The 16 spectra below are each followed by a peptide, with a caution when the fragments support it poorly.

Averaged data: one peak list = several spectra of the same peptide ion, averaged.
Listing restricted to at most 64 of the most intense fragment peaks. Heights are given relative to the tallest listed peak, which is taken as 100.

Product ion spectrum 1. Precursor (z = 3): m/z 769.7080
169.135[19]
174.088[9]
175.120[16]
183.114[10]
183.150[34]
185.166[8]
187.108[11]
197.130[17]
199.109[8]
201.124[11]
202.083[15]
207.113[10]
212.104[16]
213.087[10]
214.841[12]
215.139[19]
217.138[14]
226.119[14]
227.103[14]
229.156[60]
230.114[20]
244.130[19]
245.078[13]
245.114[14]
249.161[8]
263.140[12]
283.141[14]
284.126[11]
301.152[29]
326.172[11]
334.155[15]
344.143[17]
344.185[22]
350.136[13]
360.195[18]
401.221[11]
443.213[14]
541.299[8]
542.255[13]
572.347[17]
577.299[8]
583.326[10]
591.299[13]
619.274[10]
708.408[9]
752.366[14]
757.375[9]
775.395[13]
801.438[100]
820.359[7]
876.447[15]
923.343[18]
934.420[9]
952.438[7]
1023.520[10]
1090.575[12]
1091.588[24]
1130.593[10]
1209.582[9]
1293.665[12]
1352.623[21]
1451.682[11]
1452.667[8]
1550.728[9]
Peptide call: NSVIDEVVVC(+119.00)DTIPLSDEIK (prob. 0.90)
Molecular formula: C97H163N23O37S2
Explained intensity: 34%
Source protein: Ribose-phosphate pyrophosphokinase (prs, P0A717)
Fragment matches:
801.438,y7
301.152,b3
344.185,y6-NH3²⁺
1352.623,y11
344.143,internal-DEV
202.083,b2
283.141,b3-H2O
443.213,internal-DEVV
542.255,internal-PLSDE
591.299,y5
284.126,b3-NH3
1451.682,y12
401.221,y7²⁺
1130.593,y10
1550.728,y13
174.088,a2
757.375,b7
1452.667,y12 M+1

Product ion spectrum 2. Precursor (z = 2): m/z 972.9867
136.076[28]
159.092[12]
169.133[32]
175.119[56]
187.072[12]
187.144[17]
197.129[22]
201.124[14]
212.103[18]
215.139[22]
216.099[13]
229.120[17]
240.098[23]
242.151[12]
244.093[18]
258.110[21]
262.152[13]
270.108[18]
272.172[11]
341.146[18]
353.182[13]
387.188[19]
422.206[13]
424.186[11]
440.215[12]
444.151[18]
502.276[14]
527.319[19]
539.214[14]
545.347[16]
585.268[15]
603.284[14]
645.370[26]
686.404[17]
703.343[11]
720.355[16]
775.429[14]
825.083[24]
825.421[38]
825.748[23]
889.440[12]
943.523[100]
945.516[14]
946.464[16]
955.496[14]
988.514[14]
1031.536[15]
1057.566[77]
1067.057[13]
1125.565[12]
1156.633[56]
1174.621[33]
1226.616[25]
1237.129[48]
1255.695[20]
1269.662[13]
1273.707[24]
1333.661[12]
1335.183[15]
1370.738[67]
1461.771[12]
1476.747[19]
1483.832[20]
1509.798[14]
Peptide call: GDAWI(+31.99)DVVNPATEAVISR (prob. 0.99)
Molecular formula: C84H133N23O30
Explained intensity: 33%
Source protein: Lactaldehyde dehydrogenase (aldA, P25553)
Fragment matches:
943.523,y9
1057.566,y10
1370.738,y13
1156.633,y11
175.119,y1
1255.695,y12
244.093,b3
545.347,y5
775.429,y7
262.152,y2
216.099,a3
159.092,immonium W

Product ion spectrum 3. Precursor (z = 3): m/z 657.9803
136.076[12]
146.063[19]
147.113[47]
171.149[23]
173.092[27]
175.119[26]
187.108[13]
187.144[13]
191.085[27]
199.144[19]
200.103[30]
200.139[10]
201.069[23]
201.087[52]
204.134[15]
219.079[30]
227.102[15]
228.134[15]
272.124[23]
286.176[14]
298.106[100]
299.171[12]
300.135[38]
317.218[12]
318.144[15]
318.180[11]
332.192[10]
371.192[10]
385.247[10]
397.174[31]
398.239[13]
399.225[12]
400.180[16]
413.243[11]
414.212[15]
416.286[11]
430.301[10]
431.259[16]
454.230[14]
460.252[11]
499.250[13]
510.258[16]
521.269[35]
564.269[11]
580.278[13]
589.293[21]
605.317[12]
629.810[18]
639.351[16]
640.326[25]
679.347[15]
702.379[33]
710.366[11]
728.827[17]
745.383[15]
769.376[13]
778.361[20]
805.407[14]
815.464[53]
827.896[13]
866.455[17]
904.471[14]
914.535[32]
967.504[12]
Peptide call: MSVVVAENTEHHQLVC(+47.98)K (prob. 0.99)
Molecular formula: C81H134N24O29S2
Explained intensity: 32%
Source protein: Magnesium-transporting ATPase, P-type 1 (mgtA, P0ABB8)
Fragment matches:
298.106,y2
147.113,y1
300.135,b3-H2O
397.174,y3
219.079,b2
191.085,a2
201.069,b2-H2O
778.361,y13²⁺
728.827,y12²⁺
510.258,y4
318.144,b3
286.176,internal-SVV
827.896,y14²⁺
399.225,internal-VVAE
385.247,internal-SVVV

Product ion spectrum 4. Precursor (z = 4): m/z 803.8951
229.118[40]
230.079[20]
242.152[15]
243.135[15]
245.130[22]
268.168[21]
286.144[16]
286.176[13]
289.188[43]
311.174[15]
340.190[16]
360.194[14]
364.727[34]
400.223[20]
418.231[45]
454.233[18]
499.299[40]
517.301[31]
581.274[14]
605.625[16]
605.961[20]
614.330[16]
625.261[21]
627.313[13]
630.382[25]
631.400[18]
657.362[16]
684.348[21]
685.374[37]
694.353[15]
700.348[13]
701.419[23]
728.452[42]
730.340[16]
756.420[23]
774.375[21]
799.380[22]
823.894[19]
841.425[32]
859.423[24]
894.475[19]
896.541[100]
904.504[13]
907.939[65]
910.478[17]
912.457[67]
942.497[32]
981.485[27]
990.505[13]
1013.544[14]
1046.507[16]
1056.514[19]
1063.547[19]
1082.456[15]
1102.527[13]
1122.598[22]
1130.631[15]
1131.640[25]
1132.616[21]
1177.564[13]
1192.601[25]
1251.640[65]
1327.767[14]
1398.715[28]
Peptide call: LDGASLHFAPLEFPAVADFEC(+57.02)TTALVEAAK with a sodium ion in place of a proton (+21.982 Da); the site is not settled (prob. 0.99)
Source protein: Uridine phosphorylase (udp, P12758)
Fragment matches:
912.457,b9
1251.640,b12
907.939,y17²⁺
418.231,y4
289.188,y3
499.299,y5-H2O
229.118,b2
841.425,b8
517.301,y5
1398.715,b13
981.485,y18²⁺
630.382,y6
1192.601,y11
859.423,y16²⁺
701.419,y7
245.130,internal-FP
1122.598,b11
268.168,internal-PAV
400.223,y4-H2O
823.894,y15²⁺
1063.547,y10
1046.507,y10-NH3
286.144,b3
730.340,y13-NH3²⁺
340.190,internal-PLE
694.353,b7
243.135,internal-LE
242.152,internal-AVA
1102.527,y20²⁺
1177.564,y22-H2O²⁺
286.176,internal-TAL

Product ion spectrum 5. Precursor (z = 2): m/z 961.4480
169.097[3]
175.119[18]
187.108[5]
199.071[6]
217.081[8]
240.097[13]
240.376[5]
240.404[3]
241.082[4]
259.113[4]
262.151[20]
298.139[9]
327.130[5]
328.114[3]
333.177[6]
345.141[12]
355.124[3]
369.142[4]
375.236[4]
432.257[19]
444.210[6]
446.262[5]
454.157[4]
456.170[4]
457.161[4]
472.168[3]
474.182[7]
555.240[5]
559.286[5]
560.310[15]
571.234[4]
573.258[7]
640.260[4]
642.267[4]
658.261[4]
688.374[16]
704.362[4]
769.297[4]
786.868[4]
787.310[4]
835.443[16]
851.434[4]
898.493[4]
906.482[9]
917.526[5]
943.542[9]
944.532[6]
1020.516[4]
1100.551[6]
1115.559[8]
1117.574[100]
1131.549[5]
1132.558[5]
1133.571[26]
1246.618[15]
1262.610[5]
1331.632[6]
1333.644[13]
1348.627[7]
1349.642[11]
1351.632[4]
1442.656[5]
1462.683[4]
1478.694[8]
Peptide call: VSEQES(+15.99)EPNAFQQGISR (prob. 0.99)
Molecular formula: C79H124N24O32
Explained intensity: 64%
Source protein: Magnesium-transporting ATPase, P-type 1 (mgtA, P0ABB8)
Fragment matches:
1117.574,y10
262.151,y2
432.257,y4
175.119,y1
688.374,y6
835.443,y7
1246.618,y11
560.310,y5
345.141,internal-SEQ
1349.642,y12
906.482,y8
298.139,b3-H2O
1478.694,y13
217.081,internal-SE
573.258,b5
474.182,internal-SEQE
444.210,b4
199.071,internal-SE-H2O
1331.632,y12-H2O
1100.551,y10-NH3
327.130,internal-SEQ-H2O
555.240,b5-H2O
187.108,b2
559.286,y10²⁺
1020.516,y9
787.310,b7-H2O
375.236,y3
658.261,b6-H2O
169.097,b2-H2O

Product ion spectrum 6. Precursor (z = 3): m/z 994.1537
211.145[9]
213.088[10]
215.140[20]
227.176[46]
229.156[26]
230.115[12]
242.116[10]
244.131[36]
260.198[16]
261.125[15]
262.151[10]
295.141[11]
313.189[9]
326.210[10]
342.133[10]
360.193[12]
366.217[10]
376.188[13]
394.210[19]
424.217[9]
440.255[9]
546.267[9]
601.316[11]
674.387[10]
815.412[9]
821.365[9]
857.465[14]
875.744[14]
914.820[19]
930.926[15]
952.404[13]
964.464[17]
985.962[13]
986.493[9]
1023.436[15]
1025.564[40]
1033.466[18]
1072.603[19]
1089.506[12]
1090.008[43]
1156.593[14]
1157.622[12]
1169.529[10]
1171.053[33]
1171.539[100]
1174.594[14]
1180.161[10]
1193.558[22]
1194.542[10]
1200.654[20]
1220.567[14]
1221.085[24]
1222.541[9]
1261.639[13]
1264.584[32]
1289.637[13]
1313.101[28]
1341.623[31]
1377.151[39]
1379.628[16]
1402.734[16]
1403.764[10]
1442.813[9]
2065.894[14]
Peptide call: LIAGPSVYICDECVDLC(+57.02)NDIIREEIK (prob. 0.60)
Fragment matches:
227.176,b2
1402.734,y11
260.198,y2
1261.639,b12
1289.637,y10
674.387,y5

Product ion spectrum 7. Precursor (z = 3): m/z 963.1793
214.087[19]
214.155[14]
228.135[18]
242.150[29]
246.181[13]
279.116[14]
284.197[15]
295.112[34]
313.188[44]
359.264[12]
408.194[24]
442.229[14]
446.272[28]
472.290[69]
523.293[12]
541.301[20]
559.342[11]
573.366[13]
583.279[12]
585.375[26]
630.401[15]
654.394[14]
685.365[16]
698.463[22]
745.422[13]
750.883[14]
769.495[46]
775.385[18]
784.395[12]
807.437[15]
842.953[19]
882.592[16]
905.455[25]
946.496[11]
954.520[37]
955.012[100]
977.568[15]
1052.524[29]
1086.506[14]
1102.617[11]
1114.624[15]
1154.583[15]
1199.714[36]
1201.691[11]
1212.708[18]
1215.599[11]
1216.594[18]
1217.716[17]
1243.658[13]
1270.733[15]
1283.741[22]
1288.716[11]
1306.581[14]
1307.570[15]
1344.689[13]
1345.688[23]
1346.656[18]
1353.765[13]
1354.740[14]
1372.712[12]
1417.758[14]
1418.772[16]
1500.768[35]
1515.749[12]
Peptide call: SGSPLVIGLGMGEN(+15.99)FI(+15.99)ASDQLALLPVTR (prob. 0.90)
Molecular formula: C127H211N33O41S
Explained intensity: 29%
Source protein: Glutamine--fructose-6-phosphate aminotransferase [isomerizing] (glmS, P17169)
Fragment matches:
472.290,y4
769.495,y7
313.188,internal-QLA
585.375,y5
1283.741,y12
698.463,y6
541.301,b6
214.087,b3-H2O
228.135,y4-NH3²⁺
1212.708,y11
882.592,y8
284.197,internal-IGL
442.229,b5
654.394,b7
523.293,b6-H2O

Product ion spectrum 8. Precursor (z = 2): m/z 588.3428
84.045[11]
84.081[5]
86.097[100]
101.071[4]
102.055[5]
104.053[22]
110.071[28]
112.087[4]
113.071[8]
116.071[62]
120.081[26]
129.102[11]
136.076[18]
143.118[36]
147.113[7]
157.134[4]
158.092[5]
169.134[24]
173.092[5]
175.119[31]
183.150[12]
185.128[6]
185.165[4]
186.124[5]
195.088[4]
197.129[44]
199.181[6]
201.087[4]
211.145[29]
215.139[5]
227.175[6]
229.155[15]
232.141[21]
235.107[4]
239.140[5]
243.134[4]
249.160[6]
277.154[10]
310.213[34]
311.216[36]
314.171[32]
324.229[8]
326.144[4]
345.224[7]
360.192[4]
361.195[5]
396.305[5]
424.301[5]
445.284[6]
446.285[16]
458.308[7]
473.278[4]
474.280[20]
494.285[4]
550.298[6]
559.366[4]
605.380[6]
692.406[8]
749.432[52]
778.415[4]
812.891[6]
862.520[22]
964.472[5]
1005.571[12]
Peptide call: AVE(+14.02)IGSFLLGR (prob. 0.99)
Molecular formula: C54H90N14O15
Explained intensity: 40%
Source protein: Tryptophanase (tnaA, P0A853)
Fragment matches:
86.097,immonium L/I
749.432,y7
143.118,a2
314.171,b3
175.119,y1
120.081,immonium F
862.520,y8
232.141,y2
1005.571,y9
692.406,y6
458.308,y4
345.224,y3
605.380,y5
158.092,y1-NH3
494.285,y9-H2O²⁺
112.087,immonium R-NH3

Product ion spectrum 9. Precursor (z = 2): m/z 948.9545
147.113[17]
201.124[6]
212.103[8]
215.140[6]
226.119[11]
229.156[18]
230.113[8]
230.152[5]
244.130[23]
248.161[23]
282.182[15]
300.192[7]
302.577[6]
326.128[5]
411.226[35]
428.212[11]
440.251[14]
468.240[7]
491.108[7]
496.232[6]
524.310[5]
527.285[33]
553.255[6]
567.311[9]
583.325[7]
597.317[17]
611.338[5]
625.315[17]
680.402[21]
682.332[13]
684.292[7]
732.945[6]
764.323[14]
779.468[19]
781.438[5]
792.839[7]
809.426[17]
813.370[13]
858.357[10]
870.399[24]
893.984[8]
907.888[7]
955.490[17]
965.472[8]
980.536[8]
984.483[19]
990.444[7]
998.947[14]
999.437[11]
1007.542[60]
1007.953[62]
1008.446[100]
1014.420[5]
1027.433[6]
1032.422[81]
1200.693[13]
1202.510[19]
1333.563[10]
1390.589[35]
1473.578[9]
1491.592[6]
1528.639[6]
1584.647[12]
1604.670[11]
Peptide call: ISVMGHGMGIP(+15.99)SCSIYTK (prob. 0.75); ISVMGHGM(+15.99)GIPSCSIYTK (prob. 0.25)
Too few site-determining ions to place the modification firmly.
Source protein: Purine nucleoside phosphorylase DeoD-type (deoD, P0ABP8)
Fragment matches, taking the likeliest candidate:
411.226,y3
870.399,b9
248.161,y2
597.317,a6
625.315,b6
147.113,y1
282.182,b3-H2O
682.332,b7
813.370,b8
965.472,b10-H2O
300.192,b3
201.124,b2
611.338,y5
524.310,y4
230.152,y2-H2O

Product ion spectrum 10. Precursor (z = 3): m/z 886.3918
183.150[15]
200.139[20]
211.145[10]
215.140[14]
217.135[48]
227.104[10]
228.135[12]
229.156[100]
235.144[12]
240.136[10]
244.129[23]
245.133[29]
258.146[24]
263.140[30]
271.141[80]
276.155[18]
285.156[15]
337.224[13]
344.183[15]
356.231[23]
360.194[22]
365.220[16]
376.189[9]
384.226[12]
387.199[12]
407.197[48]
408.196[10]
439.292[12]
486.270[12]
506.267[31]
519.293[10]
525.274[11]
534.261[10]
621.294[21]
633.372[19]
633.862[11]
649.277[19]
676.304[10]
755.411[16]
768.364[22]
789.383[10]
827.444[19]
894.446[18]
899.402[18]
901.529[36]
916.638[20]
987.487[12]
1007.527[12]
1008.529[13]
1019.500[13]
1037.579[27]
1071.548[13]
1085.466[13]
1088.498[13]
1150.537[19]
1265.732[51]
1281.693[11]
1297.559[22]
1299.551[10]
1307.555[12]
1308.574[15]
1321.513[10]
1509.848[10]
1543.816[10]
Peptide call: VGNLFSAD(+45.99)LFYSPDGEMFDVMEK (prob. 0.90)
Molecular formula: C119H173N25O38S3
Explained intensity: 30%
Source protein: Purine nucleoside phosphorylase DeoD-type (deoD, P0ABP8)
Fragment matches:
271.141,b3
407.197,y3
506.267,y4
258.146,y2-H2O
356.231,a4
1297.559,y11
768.364,y6
621.294,y5
649.277,y11²⁺
899.402,y7
276.155,y2
285.156,internal-GNL
1085.466,y9
384.226,b4
408.196,y3 M+1

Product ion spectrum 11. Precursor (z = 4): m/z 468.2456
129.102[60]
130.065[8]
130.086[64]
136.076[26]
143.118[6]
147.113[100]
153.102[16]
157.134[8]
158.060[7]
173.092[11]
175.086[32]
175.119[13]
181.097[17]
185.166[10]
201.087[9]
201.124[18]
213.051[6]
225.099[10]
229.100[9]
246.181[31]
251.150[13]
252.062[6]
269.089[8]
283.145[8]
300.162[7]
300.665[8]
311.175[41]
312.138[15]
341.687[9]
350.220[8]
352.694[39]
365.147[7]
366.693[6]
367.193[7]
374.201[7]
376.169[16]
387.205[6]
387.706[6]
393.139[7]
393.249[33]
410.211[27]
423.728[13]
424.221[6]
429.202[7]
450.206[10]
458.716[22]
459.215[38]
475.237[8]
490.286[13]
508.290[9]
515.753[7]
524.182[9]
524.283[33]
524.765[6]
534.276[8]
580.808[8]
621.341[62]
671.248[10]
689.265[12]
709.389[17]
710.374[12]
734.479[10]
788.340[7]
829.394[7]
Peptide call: VLHSAW(+15.99)LNSHYQTGLK (prob. 0.98)
Molecular formula: C85H128N24O24
Explained intensity: 33%
Source protein: Magnesium-transporting ATPase, P-type 1 (mgtA, P0ABB8)
Fragment matches:
147.113,y1
130.086,y1-NH3
129.102,y1-H2O
136.076,immonium Y
201.124,y4-NH3²⁺
709.389,y6
423.728,y7²⁺
185.166,a2
450.206,internal-YQTG
508.290,b5
350.220,b3
580.808,y10²⁺
515.753,y9-NH3²⁺
387.205,internal-AW(+15.99)L

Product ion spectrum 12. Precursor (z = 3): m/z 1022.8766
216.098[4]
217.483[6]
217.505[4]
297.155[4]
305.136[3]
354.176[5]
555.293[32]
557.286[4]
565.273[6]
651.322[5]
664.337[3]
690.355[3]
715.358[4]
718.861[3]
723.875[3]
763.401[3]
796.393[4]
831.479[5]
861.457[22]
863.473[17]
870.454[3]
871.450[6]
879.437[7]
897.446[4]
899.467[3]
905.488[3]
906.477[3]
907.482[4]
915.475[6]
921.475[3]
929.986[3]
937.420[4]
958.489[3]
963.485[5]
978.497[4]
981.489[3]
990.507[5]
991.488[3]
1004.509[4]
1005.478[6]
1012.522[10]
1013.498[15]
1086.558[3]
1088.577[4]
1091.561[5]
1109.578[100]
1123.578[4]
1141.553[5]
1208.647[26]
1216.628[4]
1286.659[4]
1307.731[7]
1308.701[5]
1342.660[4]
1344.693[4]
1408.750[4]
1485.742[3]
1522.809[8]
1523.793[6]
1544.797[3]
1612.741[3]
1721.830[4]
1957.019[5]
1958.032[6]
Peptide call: LVHR(+31.99)DPLPGAQQTVNTVVPPSLSAHC(+57.02)LK (prob. 0.90)
Molecular formula: C133H220N40O41S
Explained intensity: 61%
Source protein: Magnesium-transporting ATPase, P-type 1 (mgtA, P0ABB8)
Fragment matches:
1109.578,y10
555.293,y10²⁺
1208.647,y11
863.473,b7
1012.522,y9
1522.809,y14
1307.731,y12
1958.032,b18
871.450,b16-H2O²⁺
1523.793,y14 M+1
915.475,y8
1091.561,y10-H2O
354.176,internal-PGAQ
557.286,y4
1216.628,b11
1344.693,b12
897.446,y8-H2O
1408.750,y13
1088.577,b10
715.358,y6
216.098,internal-NT
664.337,b12-NH3²⁺
929.986,b17²⁺
921.475,b17-NH3²⁺
1544.797,b14
906.477,y25³⁺
981.489,y18-NH3²⁺

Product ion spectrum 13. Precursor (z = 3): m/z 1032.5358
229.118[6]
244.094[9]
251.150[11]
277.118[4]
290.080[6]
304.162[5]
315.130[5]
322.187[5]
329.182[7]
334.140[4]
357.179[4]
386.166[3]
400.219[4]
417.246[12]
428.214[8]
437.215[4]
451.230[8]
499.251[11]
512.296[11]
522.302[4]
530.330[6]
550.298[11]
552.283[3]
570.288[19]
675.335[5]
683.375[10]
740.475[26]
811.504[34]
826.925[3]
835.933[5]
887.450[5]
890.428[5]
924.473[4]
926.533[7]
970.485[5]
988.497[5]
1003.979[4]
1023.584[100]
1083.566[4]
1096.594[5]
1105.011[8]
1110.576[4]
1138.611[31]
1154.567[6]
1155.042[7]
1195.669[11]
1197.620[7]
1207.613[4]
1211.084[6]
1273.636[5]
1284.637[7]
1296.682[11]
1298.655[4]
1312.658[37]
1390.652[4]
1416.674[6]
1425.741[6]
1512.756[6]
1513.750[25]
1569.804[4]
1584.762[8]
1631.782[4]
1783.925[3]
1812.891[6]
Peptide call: AGDIAAAIGLKDVTTGDTLC(+71.04)DPDAPIILER (prob. 0.99)
Molecular formula: C133H223N35O47S
Explained intensity: 60%
Source protein: Elongation factor G (fusA, P0A6M8)
Fragment matches:
1023.584,y9
1312.658,y11
811.504,y7
1138.611,y10
570.288,b7
417.246,y3
499.251,b6
512.296,y9²⁺
1195.669,b13
683.375,b8
244.094,b3
428.214,b5
926.533,y8
329.182,a4
229.118,internal-DI
530.330,y4
1425.741,y12
290.080,internal-C(+71.04)D
304.162,y2
835.933,b18²⁺
970.485,b20-H2O²⁺
1096.594,b12
1569.804,b17
357.179,b4
400.219,y3-NH3
826.925,b18-H2O²⁺
552.283,b7-H2O

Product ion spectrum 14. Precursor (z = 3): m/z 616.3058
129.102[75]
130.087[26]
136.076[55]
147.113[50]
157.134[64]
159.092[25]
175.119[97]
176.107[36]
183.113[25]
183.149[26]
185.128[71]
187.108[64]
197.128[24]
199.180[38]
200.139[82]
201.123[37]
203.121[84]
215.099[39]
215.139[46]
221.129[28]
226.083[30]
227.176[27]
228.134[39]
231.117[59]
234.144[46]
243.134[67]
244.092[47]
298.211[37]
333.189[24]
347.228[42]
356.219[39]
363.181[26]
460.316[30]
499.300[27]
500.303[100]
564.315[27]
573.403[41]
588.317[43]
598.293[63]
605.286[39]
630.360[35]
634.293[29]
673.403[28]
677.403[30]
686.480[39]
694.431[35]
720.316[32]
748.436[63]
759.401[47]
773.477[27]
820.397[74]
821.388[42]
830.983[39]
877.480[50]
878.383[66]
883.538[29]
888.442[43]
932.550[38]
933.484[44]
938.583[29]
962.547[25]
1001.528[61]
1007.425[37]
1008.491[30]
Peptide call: NLLDTAVLEGTDE(+14.02)ESAR (prob. 0.50); NLLDTAVLEGTDEE(+14.02)SAR (prob. 0.45)
Too few site-determining ions to place the modification firmly.
Source protein: Magnesium-transporting ATPase, P-type 1 (mgtA, P0ABB8)
Fragment matches, taking the likeliest candidate:
175.119,y1
200.139,a2
878.383,y8
228.134,b2
605.286,y5
1007.425,y9
720.316,y6
333.189,y3

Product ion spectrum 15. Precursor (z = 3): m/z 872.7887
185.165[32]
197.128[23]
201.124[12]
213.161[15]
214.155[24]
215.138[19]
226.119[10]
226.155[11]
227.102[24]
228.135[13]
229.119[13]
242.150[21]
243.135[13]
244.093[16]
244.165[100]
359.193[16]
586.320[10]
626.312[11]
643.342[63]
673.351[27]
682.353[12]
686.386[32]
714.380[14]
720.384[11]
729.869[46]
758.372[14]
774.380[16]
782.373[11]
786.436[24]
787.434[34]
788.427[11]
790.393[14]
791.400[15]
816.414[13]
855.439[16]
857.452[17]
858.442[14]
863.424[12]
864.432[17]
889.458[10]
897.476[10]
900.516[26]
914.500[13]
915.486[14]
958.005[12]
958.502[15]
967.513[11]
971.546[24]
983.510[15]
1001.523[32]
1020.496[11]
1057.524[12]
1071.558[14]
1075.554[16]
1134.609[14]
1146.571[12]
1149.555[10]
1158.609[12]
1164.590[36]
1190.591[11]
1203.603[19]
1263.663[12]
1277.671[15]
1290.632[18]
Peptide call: ATLKPEGQ(+15.99)AALDQLYSQLSNLDPK (prob. 0.90)
Molecular formula: C114H186N30O40
Explained intensity: 26%
Source protein: Outer membrane protein A (ompA, P0A910)
Fragment matches:
244.165,y2
1164.590,y10
1001.523,y9
673.351,y6
786.436,y7
359.193,y3
1277.671,y11
983.510,b10
914.500,y8
1146.571,y10-H2O
226.155,y2-H2O
586.320,y5

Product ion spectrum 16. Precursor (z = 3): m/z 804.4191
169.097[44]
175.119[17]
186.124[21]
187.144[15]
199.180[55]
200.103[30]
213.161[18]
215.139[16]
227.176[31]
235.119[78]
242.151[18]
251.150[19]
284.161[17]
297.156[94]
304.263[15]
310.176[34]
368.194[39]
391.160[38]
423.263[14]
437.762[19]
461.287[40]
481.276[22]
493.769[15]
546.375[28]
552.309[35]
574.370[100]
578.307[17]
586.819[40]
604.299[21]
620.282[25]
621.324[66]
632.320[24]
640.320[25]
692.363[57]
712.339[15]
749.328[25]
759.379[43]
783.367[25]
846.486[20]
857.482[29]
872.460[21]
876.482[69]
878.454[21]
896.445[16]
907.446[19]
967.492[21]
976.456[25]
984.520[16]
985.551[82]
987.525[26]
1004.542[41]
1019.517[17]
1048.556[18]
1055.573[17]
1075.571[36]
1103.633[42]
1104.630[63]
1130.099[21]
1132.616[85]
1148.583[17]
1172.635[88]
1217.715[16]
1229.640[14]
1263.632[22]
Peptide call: LLPHIPADQFPAQ(+15.99)ALAC(+57.02)ELYK (prob. 0.99)
Molecular formula: C111H171N27O31S
Explained intensity: 37%
Source protein: Tryptophanase (tnaA, P0A853)
Fragment matches:
574.370,b5
1132.616,b10
985.551,b9
1104.630,a10
199.180,a2
461.287,b4
391.160,internal-DQF
552.309,y4
310.176,y2
227.176,b2
857.482,b8
546.375,a5
640.320,y11²⁺
783.367,y6
878.454,y7-H2O
967.492,y8
896.445,y7
712.339,y5
423.263,y3
1229.640,b11

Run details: The sample was prepared from Escherichia coli. Ions fragmented via HCD.